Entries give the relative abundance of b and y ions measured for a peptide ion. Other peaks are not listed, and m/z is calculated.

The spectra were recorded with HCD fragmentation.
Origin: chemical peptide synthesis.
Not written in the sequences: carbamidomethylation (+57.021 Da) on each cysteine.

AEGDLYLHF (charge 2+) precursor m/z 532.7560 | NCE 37
166.086 10 y1+
201.087 38 b2+
258.108 3 b3+
303.145 100 y2+
373.135 3 b4+
416.229 21 y3+
579.293 17 y4+
692.377 9 y5+
807.404 3 y6+
864.425 19 y7+
993.468 1 y8+

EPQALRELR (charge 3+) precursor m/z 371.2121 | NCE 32
175.119 23 y1+
227.103 1 b2+
287.177 12 y4++
288.203 39 y2+
343.719 29 y5++
379.238 100 y6++
417.246 15 y3+
443.267 42 y7++
491.793 6 y8++
573.347 1 y4+
686.431 1 y5+
695.383 2 b6+
757.468 1 y6+

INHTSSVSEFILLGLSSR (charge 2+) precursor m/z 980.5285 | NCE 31
175.119 16 y1+
228.134 6 b2+
262.151 8 y2+
349.183 17 y3+
365.193 72 b3+
462.267 8 y4+
466.241 41 b4+
519.289 59 y5+
553.273 9 b5+
632.373 32 y6+
640.305 9 b6+
739.373 18 b7+
745.457 36 y7+
826.405 5 b8+
866.965 65 y16++
923.987 23 y17++
955.448 7 b9+
1005.609 29 y9+
1102.516 14 b10+
1134.652 19 y10+
1215.600 13 b11+
1221.684 100 y11+
1320.752 29 y12+
1328.684 8 b12+
1407.784 39 y13+
1441.769 9 b13+
1494.816 94 y14+
1595.864 69 y15+
1732.923 6 y16+

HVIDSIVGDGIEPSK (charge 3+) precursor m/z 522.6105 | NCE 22
147.113 1 y1+
234.145 1 y2+
237.135 3 b2+
276.642 1 b5++
287.166 1 y5++
315.676 1 y6++
331.198 19 y3+
333.184 7 b6++
350.219 1 b3+
373.190 3 y7++
382.719 20 b7++
401.701 5 y8++
411.229 8 b8++
451.235 33 y9++
460.240 16 y4+
465.246 3 b4+
468.743 1 b9++
497.254 4 b10++
507.777 1 y10++
552.278 31 b5+
553.796 3 b11++
573.324 6 y5+
618.317 1 b12++
630.346 22 y6+
665.348 88 y13++
665.362 88 b6+
745.373 23 y7+
764.430 14 b7+
802.394 100 y8+
821.452 3 b8+
901.463 22 y9+
936.479 1 b9+
993.500 6 b10+
1106.584 1 b11+

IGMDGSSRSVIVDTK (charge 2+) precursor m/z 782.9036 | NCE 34
147.113 40 y1+
248.160 100 y2+
363.187 29 y3+
462.256 13 y4+
990.467 12 b10+
1103.551 27 b11+
1148.627 8 y11+
1202.620 20 b12+
1317.647 85 b13+

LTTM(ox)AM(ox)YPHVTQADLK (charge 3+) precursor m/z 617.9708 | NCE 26
147.113 13 y1+
215.139 30 b2+
260.197 61 y2+
456.251 3 y8++
463.222 3 b4+
504.777 7 y9++
586.309 7 y10++
659.827 20 y11++
675.367 11 y6+
681.295 4 b6+
695.345 59 y12++
739.344 3 b13++
768.863 54 y13++
774.436 8 y7+
796.858 8 b14++
819.387 100 y14++
869.911 35 y15++
1008.547 27 y9+
1171.611 4 y10+

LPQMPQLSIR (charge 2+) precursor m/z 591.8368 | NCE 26
175.119 2 y1+
211.144 7 b2+
288.203 1 y2+
339.203 9 b3+
357.219 6 y6++
375.235 3 y3+
422.739 1 y7++
470.243 13 b4+
486.768 5 y8++
488.319 2 y4+
535.295 100 y9++
616.378 1 y5+
695.354 1 b6+
713.430 54 y6+
808.439 1 b7+
844.471 20 y7+
972.530 20 y8+
1008.555 1 b9+
1069.582 3 y9+

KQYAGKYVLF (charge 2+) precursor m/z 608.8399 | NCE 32
166.086 65 y1+
257.161 47 b2+
279.170 100 y2+
420.224 95 b3+
469.758 60 b8++
491.261 25 b4+
526.300 36 b9++
548.283 29 b5+
676.378 62 b6+
726.419 20 y6+
797.456 26 y7+
839.441 43 b7+
960.519 51 y8+
1051.594 19 b9+
1088.578 11 y9+

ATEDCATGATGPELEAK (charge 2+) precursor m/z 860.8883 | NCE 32
147.113 21 y1+
173.092 24 b2+
218.150 40 y2+
302.135 4 b3+
347.193 28 y3+
417.162 23 b4+
460.277 27 y4+
577.192 13 b5+
589.319 4 y5+
648.229 10 b6+
686.372 35 y6+
743.393 69 y7+
749.277 4 b7+
806.299 5 b8+
844.441 77 y8+
915.478 28 y9+
972.500 95 y10+
1073.547 100 y11+
1144.584 44 y12+
1304.615 15 y13+
1419.642 16 y14+